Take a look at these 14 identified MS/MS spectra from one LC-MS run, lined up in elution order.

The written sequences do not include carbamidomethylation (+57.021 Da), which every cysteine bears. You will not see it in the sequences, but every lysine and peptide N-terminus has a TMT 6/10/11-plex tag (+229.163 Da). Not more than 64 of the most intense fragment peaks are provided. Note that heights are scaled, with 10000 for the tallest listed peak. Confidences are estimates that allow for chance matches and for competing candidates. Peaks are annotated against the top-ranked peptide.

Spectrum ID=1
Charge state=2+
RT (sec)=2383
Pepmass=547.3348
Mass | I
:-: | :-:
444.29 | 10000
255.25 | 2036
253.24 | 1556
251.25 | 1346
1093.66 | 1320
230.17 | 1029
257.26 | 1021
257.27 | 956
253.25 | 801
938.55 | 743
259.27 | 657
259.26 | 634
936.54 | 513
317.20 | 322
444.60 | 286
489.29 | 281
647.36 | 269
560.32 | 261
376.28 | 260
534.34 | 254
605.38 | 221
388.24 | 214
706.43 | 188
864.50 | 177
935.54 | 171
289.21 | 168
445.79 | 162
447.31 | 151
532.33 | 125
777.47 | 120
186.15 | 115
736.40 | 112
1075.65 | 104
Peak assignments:
* 376.28 = y1
* 447.31 = y2
* 534.34 = y3
* 605.38 = y4
* 706.43 = y5
* 777.47 = y6
* 317.20 = b1
* 388.24 = b2
* 489.29 = b3
* 560.32 = b4
* 647.36 = b5
* 289.21 = a1
* 532.33 = a4
* 1093.66 = parent
* 230.17 = tag ion
Rank 1: SATASAK, probability 90%

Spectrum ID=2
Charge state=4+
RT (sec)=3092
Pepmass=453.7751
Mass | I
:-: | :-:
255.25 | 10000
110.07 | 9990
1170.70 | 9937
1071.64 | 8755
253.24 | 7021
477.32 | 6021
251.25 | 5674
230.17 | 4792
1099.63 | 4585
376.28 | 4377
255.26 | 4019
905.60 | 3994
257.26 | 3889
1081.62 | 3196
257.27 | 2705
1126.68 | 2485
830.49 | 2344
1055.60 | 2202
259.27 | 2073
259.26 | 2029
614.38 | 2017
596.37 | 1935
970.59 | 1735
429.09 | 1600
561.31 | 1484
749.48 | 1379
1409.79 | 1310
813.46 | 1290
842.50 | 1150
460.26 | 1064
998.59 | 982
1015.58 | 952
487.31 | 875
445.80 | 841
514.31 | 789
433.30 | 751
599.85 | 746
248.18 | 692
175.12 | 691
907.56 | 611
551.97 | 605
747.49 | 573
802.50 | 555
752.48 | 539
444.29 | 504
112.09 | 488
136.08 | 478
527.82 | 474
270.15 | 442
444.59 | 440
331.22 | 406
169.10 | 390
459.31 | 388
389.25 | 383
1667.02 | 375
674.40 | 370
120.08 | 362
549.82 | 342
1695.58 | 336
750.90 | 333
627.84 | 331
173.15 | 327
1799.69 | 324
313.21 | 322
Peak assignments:
* 376.28 = y1
* 477.32 = y2
* 614.38 = y3
* 331.22 = b1
* 460.26 = b2
* 561.31 = b3
* 674.40 = b4
* 830.49 = b5
* 998.59 = b7
* 1099.63 = b8
* 599.85 = b9(2+)
* 459.31 = y2-H2O
* 596.37 = y3-H2O
* 813.46 = b5-NH3
* 1081.62 = b8-H2O
* 802.50 = a5
* 970.59 = a7
* 1071.64 = a8
* 270.15 = internal PAT
* 110.07 = Imm-H
* 112.09 = Imm-R-NH3
* 230.17 = tag ion
Rank 1: TETIRPATVHTK, probability 99%

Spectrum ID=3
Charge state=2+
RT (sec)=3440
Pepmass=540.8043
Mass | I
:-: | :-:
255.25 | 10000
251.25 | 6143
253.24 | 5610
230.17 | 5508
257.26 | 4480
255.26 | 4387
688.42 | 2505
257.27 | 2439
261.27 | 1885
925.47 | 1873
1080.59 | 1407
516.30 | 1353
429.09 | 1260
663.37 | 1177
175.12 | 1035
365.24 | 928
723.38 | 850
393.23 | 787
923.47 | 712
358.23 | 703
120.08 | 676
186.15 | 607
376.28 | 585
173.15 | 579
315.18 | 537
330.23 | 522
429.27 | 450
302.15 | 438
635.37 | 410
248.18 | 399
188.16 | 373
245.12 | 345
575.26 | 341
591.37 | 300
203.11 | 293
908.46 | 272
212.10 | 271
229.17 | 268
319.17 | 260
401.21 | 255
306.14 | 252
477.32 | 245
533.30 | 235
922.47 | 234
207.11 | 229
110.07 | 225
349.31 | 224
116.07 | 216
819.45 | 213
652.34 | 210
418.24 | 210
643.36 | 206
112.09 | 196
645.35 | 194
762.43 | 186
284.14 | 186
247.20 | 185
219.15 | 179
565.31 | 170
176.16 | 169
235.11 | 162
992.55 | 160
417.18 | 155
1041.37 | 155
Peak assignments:
* 175.12 = y1
* 319.17 = y3
* 418.24 = y4
* 565.31 = y5
* 652.34 = y6
* 723.38 = y7
* 358.23 = b1
* 429.27 = b2
* 516.30 = b3
* 663.37 = b4
* 762.43 = b5
* 819.45 = b6
* 245.12 = y2-NH3
* 302.15 = y3-NH3
* 401.21 = y4-NH3
* 645.35 = b4-H2O
* 330.23 = a1
* 635.37 = a4
* 112.09 = Imm-R-NH3
* 120.08 = Imm-F
* 230.17 = tag ion
Rank 1: QASFVGSR, probability 90%

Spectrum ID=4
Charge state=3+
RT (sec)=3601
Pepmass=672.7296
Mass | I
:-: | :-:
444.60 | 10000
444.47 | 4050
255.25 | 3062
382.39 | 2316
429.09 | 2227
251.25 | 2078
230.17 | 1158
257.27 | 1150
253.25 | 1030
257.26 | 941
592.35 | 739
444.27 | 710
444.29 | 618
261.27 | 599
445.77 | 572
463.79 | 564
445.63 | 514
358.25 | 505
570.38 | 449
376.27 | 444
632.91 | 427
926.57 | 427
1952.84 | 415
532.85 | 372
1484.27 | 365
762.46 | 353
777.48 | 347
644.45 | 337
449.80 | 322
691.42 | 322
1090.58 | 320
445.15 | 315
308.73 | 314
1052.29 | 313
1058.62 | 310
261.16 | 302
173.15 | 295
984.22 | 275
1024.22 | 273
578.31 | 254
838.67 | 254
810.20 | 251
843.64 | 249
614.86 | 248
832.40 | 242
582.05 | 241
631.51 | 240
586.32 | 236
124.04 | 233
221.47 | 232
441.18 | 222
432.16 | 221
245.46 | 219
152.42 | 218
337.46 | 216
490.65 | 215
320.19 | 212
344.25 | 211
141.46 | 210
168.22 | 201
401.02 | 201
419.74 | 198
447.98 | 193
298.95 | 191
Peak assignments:
* 376.27 = y1
* 592.35 = y3
* 691.42 = y4
* 762.46 = y5
* 1090.58 = y9
* 644.45 = b2
* 358.25 = b3(2+)
* 926.57 = b5
* 463.79 = b5(2+)
* 230.17 = tag ion
Rank 1: GKAPNPGSSAVSEK, probability 90%

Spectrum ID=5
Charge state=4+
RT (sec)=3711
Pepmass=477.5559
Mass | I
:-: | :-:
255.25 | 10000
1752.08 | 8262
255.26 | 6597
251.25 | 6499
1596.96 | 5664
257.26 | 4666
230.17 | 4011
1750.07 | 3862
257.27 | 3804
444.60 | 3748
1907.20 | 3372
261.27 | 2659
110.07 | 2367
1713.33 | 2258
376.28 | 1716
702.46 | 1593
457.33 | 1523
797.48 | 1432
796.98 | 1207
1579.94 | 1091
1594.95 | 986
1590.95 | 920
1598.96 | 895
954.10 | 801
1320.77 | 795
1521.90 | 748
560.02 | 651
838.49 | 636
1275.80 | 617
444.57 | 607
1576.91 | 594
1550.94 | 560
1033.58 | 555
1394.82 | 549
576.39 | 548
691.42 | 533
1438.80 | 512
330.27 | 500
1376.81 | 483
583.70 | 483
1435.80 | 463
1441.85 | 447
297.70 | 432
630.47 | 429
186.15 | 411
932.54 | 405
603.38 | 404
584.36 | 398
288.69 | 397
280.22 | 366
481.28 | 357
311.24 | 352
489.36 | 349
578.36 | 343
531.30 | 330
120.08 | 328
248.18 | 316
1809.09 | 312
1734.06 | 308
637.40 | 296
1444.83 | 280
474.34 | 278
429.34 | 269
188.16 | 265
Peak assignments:
* 376.28 = y1
* 474.34 = y4(2+)
* 603.38 = y6(2+)
* 1320.77 = y7
* 702.46 = b2
* 531.30 = b5(2+)
* 954.10 = parent(2+)
* 1907.20 = parent
* 230.17 = tag ion
Rank 1: KDEETLKK, probability 90%

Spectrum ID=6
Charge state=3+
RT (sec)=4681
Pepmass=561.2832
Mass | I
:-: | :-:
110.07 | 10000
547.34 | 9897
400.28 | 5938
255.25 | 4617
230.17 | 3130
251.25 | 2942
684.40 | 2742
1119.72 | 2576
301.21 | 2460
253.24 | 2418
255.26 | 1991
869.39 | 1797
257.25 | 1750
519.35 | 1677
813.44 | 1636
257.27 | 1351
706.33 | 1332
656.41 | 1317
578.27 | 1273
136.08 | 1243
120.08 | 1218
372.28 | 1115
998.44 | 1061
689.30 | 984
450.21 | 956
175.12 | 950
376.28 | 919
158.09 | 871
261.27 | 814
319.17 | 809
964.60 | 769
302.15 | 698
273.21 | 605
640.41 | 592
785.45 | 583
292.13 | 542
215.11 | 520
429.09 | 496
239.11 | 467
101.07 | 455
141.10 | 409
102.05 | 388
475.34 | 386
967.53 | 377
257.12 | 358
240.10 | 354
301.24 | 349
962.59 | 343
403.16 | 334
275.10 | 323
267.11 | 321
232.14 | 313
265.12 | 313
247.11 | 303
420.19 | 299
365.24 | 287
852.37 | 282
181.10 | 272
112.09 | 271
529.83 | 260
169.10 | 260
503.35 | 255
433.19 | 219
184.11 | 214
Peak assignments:
* 175.12 = y1
* 232.14 = y2
* 319.17 = y3
* 450.21 = y4
* 578.27 = y5
* 706.33 = y6
* 869.39 = y7
* 998.44 = y8
* 301.21 = b1
* 400.28 = b2
* 547.34 = b3
* 684.40 = b4
* 813.44 = b5
* 158.09 = y1-NH3
* 215.11 = y2-NH3
* 302.15 = y3-NH3
* 433.19 = y4-NH3
* 689.30 = y6-NH3
* 852.37 = y7-NH3
* 273.21 = a1
* 372.28 = a2
* 519.35 = a3
* 656.41 = a4
* 785.45 = a5
* 239.11 = internal HE-CO
* 257.12 = internal QQ
* 267.11 = internal HE
* 292.13 = internal YQ
* 420.19 = internal YQQ
* 101.07 = Imm-Q
* 102.05 = Imm-E
* 110.07 = Imm-H
* 112.09 = Imm-R-NH3
* 120.08 = Imm-F
* 136.08 = Imm-Y
* 230.17 = tag ion
Rank 1: AVFHEYQQMSGR, probability 99%

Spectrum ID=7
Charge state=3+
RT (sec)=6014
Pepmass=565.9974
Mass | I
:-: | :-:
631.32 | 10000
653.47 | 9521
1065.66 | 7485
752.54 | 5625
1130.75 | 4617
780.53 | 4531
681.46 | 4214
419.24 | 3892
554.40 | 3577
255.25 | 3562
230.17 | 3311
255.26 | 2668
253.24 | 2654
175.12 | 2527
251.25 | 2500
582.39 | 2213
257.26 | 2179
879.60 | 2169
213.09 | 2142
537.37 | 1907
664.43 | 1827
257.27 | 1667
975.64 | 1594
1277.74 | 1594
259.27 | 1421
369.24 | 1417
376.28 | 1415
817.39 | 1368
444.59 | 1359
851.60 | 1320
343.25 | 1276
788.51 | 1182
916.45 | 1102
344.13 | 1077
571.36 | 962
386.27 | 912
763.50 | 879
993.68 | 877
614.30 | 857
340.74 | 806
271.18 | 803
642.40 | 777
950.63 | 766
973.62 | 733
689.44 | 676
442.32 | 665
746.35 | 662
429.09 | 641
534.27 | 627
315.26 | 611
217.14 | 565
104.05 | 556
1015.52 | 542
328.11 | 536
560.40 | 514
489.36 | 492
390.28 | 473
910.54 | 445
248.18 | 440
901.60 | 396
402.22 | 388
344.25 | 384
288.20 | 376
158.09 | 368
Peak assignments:
* 175.12 = y1
* 288.20 = y2
* 419.24 = y3
* 534.27 = y4
* 631.32 = y5
* 746.35 = y6
* 817.39 = y7
* 916.45 = y8
* 1015.52 = y9
* 386.27 = b1
* 582.39 = b3
* 681.46 = b4
* 780.53 = b5
* 879.60 = b6
* 950.63 = b7
* 1065.66 = b8
* 1277.74 = b10
* 158.09 = y1-NH3
* 271.18 = y2-NH3
* 402.22 = y3-NH3
* 614.30 = y5-NH3
* 664.43 = b4-NH3
* 763.50 = b5-NH3
* 554.40 = a3
* 653.47 = a4
* 752.54 = a5
* 851.60 = a6
* 213.09 = internal DP
* 328.11 = internal DPD
* 344.13 = internal PDM
* 104.05 = Imm-M
* 230.17 = tag ion
Rank 1: RPVVVVADPDMLR, probability 99%

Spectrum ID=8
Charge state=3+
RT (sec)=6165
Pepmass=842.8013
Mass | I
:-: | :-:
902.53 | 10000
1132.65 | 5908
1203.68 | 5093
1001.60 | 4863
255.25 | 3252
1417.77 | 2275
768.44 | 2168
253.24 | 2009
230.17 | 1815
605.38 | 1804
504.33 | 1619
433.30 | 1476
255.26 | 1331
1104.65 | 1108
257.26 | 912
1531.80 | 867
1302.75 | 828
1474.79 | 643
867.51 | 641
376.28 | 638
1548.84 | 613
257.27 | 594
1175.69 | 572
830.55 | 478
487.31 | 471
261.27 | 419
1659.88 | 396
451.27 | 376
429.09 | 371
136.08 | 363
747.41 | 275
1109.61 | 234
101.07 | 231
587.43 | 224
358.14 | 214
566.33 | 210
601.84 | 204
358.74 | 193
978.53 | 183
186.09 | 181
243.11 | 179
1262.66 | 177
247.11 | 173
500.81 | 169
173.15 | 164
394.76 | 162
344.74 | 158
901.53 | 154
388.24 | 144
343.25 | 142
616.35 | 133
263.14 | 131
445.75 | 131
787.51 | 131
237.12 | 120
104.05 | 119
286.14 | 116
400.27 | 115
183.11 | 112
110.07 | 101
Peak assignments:
* 376.28 = y1
* 433.30 = y2
* 504.33 = y3
* 605.38 = y4
* 768.44 = y5
* 867.51 = y6
* 1109.61 = y9
* 587.43 = b1
* 358.74 = b2(2+)
* 787.51 = b3
* 902.53 = b4
* 1001.60 = b5
* 1132.65 = b6
* 1203.68 = b7
* 1302.75 = b8
* 1417.77 = b9
* 1474.79 = b10
* 1659.88 = b12
* 487.31 = y3-NH3
* 1104.65 = a6
* 1175.69 = a7
* 186.09 = internal GQ
* 243.11 = internal GGQ
* 263.14 = internal VY
* 286.14 = internal ADV
* 358.14 = internal DGGQ
* 101.07 = Imm-Q
* 104.05 = Imm-M
* 136.08 = Imm-Y
* 230.17 = tag ion
Rank 1: KEADVMAVDGGQVYTAGK, probability 99%

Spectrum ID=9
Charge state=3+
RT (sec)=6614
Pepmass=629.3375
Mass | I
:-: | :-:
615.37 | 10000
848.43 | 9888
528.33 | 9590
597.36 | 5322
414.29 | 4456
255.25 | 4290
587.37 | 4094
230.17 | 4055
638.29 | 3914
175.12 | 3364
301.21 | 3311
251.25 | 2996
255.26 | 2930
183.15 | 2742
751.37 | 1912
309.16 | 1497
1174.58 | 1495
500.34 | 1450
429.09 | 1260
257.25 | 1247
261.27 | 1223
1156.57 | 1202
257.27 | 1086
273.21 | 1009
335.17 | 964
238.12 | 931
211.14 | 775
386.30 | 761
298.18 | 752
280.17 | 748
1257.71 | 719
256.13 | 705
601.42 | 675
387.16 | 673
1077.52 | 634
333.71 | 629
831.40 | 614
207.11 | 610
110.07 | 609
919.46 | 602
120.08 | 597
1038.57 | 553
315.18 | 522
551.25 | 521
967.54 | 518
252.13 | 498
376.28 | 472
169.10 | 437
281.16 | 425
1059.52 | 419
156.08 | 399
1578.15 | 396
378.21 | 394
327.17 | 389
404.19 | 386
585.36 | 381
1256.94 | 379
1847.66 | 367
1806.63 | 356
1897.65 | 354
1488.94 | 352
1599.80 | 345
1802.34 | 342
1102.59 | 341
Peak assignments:
* 175.12 = y1
* 404.19 = y3
* 551.25 = y4
* 638.29 = y5
* 751.37 = y6
* 848.43 = y7
* 919.46 = y8
* 1077.52 = y10
* 1174.58 = y11
* 301.21 = b1
* 414.29 = b2
* 528.33 = b3
* 615.37 = b4
* 967.54 = b8
* 1038.57 = b9
* 387.16 = y3-NH3
* 831.40 = y7-NH3
* 1059.52 = y10-H2O
* 1156.57 = y11-H2O
* 597.36 = b4-H2O
* 273.21 = a1
* 386.30 = a2
* 500.34 = a3
* 587.37 = a4
* 169.10 = internal AP
* 183.15 = internal PI-CO
* 211.14 = internal PI
* 238.12 = internal PGT-H2O
* 252.13 = internal PPG
* 256.13 = internal PGT
* 280.17 = internal PIS-H2O
* 298.18 = internal PIS
* 327.17 = internal PGTA
* 120.08 = Imm-F
* 230.17 = tag ion
Rank 1: ALNSPPGTAPISFNDR, probability 99%

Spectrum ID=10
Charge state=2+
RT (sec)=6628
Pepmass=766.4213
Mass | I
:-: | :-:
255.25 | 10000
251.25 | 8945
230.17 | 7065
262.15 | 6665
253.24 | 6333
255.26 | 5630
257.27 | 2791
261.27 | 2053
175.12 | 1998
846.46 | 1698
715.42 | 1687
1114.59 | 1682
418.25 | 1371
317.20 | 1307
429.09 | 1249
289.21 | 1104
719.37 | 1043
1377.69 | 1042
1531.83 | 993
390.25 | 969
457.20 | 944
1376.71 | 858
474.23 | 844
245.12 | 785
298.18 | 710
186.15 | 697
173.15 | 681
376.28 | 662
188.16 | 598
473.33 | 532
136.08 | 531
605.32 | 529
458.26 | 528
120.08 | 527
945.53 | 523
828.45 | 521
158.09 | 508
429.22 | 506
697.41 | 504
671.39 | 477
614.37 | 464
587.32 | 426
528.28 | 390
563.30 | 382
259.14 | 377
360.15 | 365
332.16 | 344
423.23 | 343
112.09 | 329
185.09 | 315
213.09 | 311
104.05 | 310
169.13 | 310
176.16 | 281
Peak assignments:
* 175.12 = y1
* 262.15 = y2
* 474.23 = y4
* 587.32 = y5
* 1114.59 = y10
* 317.20 = b1
* 418.25 = b2
* 614.37 = b4
* 715.42 = b5
* 846.46 = b6
* 945.53 = b7
* 158.09 = y1-NH3
* 245.12 = y2-NH3
* 360.15 = y3-NH3
* 457.20 = y4-NH3
* 697.41 = b5-H2O
* 828.45 = b6-H2O
* 289.21 = a1
* 390.25 = a2
* 1531.83 = parent
* 298.18 = internal TPV
* 332.16 = internal VTM
* 429.22 = internal PVTM
* 528.28 = internal PVTMV
* 104.05 = Imm-M
* 112.09 = Imm-R-NH3
* 230.17 = tag ion
Rank 1: STPVTMVLPDSR, probability 99%

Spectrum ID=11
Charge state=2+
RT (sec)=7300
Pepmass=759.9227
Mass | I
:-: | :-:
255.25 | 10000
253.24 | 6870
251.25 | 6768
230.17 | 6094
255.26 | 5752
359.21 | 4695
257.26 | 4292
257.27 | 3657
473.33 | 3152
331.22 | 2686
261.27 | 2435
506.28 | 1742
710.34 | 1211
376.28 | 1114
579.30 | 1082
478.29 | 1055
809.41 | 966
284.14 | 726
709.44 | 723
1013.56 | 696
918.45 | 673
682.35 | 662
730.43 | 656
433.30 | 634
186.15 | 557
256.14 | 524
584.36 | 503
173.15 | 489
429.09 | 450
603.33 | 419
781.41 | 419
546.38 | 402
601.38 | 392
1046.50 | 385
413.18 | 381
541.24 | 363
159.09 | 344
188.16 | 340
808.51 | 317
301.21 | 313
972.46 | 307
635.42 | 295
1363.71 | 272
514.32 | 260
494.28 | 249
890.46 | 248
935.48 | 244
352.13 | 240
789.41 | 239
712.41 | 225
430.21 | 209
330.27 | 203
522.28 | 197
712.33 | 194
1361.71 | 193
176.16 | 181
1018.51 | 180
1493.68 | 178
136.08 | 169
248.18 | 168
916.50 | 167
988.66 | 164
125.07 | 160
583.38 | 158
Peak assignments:
* 376.28 = y1
* 473.33 = y2
* 601.38 = y3
* 730.43 = y4
* 916.50 = y5
* 1013.56 = y6
* 359.21 = b1
* 506.28 = b2
* 603.33 = b3
* 789.41 = b4
* 918.45 = b5
* 583.38 = y3-H2O
* 584.36 = y3-NH3
* 712.41 = y4-H2O
* 331.22 = a1
* 478.29 = a2
* 890.46 = a5
* 413.18 = internal PWE
* 541.24 = internal PWEQ
* 159.09 = Imm-W
* 230.17 = tag ion
Rank 1: EFPWEQPK, probability 99%
Probable co-eluting peptide: EYGMVYLGK (2+), giving y2 433.30, b2 522.28, y3 546.38, b3 579.30, y4 709.44, b4 710.34, y5 808.51, b5 809.41, b6 972.46

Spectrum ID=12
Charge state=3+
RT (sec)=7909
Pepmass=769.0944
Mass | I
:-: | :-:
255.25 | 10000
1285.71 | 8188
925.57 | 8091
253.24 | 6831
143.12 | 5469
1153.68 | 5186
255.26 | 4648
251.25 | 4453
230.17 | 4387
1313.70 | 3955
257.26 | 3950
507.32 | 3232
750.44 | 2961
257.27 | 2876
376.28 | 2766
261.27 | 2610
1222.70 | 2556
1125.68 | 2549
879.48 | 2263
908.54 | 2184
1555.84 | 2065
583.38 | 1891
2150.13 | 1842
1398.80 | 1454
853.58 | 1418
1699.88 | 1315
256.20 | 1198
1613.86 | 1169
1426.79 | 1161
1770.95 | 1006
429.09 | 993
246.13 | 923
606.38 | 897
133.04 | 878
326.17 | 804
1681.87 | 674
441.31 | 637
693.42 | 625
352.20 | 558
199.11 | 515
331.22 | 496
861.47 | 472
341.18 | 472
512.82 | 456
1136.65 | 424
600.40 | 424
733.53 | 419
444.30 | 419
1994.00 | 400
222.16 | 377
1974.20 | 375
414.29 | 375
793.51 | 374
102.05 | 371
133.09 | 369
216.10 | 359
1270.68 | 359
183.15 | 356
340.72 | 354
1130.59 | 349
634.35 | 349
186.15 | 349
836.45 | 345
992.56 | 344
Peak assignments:
* 376.28 = y1
* 507.32 = y2
* 606.38 = y3
* 693.42 = y4
* 750.44 = y5
* 879.48 = y6
* 992.56 = y7
* 331.22 = b1
* 444.30 = b2
* 600.40 = b3
* 925.57 = b6
* 512.82 = b7(2+)
* 1153.68 = b8
* 1313.70 = b9
* 1426.79 = b10
* 1555.84 = b11
* 1699.88 = b13
* 861.47 = y6-H2O
* 583.38 = b3-NH3
* 340.72 = b4-NH3(2+)
* 793.51 = b5-NH3
* 908.54 = b6-NH3
* 1136.65 = b8-NH3
* 1681.87 = b13-H2O
* 1125.68 = a8
* 1285.71 = a9
* 1398.80 = a10
* 326.17 = internal PLD
* 102.05 = Imm-E
* 133.04 = Imm-C(cam)
* 230.17 = tag ion
Rank 1: TIRPLDVECIEGSVMK, probability 99%

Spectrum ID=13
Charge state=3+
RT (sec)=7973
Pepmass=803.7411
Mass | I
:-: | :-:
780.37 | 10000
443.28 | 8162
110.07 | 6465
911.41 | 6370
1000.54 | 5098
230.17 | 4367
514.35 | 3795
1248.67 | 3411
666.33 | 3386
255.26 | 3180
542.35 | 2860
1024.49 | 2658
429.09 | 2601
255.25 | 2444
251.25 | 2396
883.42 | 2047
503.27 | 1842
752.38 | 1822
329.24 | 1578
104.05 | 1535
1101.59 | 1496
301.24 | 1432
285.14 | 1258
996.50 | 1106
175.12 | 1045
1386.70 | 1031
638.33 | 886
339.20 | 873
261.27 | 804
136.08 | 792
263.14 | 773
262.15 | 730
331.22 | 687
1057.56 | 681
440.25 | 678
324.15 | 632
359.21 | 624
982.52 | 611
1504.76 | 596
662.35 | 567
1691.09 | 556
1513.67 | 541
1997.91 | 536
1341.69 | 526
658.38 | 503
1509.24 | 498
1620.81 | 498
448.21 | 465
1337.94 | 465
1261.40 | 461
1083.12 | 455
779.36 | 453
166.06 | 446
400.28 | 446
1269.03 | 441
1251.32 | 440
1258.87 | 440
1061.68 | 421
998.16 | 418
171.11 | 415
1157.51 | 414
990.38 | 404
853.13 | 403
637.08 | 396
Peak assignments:
* 175.12 = y1
* 262.15 = y2
* 448.21 = y4
* 662.35 = y6
* 1000.54 = y9
* 1101.59 = y10
* 1248.67 = y11
* 359.21 = b1
* 503.27 = b3
* 666.33 = b4
* 780.37 = b5
* 911.41 = b6
* 1024.49 = b7
* 982.52 = y9-H2O
* 331.22 = a1
* 638.33 = a4
* 752.38 = a5
* 883.42 = a6
* 996.50 = a7
* 171.11 = internal LG
* 285.14 = internal HF
* 339.20 = internal PLQ
* 440.25 = internal TPLQ
* 104.05 = Imm-M
* 110.07 = Imm-H
* 136.08 = Imm-Y
* 230.17 = tag ion
Rank 1: ESGYNMIHFTPLQTLGESR, probability 99%

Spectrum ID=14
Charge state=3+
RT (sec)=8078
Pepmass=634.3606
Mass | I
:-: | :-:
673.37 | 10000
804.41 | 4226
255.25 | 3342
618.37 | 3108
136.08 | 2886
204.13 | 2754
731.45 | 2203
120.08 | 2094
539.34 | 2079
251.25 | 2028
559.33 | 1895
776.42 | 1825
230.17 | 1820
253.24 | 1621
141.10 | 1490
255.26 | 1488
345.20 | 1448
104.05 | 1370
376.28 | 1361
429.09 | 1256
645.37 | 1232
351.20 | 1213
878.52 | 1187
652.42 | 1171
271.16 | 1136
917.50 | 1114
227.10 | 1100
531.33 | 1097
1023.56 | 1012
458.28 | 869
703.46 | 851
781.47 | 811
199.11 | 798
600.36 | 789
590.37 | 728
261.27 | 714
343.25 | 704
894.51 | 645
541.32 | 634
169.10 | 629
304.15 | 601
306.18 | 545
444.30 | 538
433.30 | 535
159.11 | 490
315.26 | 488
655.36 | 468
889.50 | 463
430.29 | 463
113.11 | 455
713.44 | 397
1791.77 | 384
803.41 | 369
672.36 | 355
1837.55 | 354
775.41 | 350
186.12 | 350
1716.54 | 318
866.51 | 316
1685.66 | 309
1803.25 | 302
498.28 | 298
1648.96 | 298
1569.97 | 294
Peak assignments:
* 376.28 = y1
* 539.34 = y2
* 652.42 = y3
* 781.47 = y4
* 878.52 = y5
* 343.25 = b1
* 444.30 = b2
* 531.33 = b3
* 618.37 = b4
* 731.45 = b5
* 894.51 = b6
* 1023.56 = b7
* 600.36 = b4-H2O
* 713.44 = b5-H2O
* 315.26 = a1
* 590.37 = a4
* 703.46 = a5
* 136.08 = Imm-Y
* 230.17 = tag ion
Rank 1: ITSSLYEPELYK, probability 99%

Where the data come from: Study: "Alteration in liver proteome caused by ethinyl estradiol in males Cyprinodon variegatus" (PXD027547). Source organism: Cyprinodon variegatus. Sample details: run type: fraction series; material: liver; sex: male; TMT mix: 5 ethinyl estradiol 100 ng/L pools and 5 solvent control (DMSO) pools; time: 7 days exposure. Peptides were generated by digestion with trypsin. Measurements were performed with LTQ Orbitrap Elite as the instrument.